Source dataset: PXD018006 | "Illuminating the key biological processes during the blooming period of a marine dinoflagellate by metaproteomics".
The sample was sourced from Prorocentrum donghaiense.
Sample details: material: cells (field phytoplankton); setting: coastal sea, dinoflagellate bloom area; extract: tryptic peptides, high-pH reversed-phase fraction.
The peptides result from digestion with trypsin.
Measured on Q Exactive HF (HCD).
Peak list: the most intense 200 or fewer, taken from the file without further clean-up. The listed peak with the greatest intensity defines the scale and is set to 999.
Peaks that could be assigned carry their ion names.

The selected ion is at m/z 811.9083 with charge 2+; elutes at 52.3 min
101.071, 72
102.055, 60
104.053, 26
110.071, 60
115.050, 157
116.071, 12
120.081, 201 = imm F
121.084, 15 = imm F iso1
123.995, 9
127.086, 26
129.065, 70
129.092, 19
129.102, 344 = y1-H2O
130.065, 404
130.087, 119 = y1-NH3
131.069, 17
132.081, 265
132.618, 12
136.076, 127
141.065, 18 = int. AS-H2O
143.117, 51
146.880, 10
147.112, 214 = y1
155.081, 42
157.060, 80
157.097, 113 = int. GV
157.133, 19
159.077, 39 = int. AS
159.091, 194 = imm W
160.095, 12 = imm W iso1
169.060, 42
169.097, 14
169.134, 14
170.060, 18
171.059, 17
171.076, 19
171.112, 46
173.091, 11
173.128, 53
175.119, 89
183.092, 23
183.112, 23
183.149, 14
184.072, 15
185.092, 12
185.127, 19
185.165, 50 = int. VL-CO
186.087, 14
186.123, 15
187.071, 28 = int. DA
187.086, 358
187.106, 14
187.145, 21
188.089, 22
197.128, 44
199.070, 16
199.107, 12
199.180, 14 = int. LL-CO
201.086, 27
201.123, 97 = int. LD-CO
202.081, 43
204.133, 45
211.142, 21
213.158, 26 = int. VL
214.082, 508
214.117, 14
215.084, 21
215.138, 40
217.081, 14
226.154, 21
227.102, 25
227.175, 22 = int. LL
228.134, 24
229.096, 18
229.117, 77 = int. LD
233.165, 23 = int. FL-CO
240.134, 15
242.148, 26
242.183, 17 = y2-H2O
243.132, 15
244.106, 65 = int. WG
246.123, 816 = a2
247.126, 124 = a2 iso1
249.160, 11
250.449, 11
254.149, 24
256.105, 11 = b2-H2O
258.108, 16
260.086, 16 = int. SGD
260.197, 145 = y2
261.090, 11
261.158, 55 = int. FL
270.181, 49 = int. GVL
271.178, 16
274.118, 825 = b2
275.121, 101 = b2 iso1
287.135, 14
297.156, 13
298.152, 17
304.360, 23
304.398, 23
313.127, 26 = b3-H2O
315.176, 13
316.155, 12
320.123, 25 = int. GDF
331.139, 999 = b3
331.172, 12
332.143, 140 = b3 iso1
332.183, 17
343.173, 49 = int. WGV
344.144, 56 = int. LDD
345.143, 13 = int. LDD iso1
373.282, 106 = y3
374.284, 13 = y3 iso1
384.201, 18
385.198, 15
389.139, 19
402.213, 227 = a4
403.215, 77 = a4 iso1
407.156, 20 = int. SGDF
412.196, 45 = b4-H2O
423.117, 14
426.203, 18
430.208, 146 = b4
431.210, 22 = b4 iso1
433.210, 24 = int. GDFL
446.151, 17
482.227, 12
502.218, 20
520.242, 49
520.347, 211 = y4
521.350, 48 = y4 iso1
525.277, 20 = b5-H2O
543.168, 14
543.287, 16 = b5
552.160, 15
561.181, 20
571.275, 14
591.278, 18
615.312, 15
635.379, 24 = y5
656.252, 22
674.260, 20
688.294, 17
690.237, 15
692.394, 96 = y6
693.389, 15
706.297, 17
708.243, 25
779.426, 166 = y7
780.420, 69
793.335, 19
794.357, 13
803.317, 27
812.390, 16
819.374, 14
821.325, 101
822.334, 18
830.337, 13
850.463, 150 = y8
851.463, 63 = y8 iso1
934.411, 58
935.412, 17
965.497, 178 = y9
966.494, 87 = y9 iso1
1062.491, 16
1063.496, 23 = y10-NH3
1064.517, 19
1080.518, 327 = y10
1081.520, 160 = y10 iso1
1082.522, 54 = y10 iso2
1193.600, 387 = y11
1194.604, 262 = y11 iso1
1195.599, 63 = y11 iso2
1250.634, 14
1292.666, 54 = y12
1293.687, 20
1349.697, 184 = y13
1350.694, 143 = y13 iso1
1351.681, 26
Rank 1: SWGVLDDASGDFLLK
Match confidence: 0.99
Error: +2.0 ppm
Share of listed intensity explained: 66%
Bonds covered: 13 of 14
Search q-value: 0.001
Stretches of unproven order: S1-W2